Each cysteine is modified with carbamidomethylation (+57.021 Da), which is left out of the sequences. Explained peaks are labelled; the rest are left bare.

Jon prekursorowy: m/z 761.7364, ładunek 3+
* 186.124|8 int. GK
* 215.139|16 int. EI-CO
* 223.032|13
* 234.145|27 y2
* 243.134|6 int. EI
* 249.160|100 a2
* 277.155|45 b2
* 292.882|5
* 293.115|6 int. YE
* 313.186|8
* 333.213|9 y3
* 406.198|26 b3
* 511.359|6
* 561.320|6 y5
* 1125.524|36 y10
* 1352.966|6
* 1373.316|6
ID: LYEIELGKLVGMNFDEVVSK
Posterior probability: 90%
Mods: none | Chemical formula: C104H167N23O32S | Error: +0.2 ppm | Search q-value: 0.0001 | Observed mass: 2282.187 Da

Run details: The sample material stems from Nitrososphaera viennensis EN76. Sample conditions: strain: EN76; material: cells; treatment: copper limitation (TETA chelator); time: 13 days; extract: TRIzol protein extract. The protein sample was treated with trypsin for digestion. Data acquired on Q Exactive Plus. These are deconvoluted peaks, so an ion of higher charge, the precursor included, can appear at its 1+ m/z.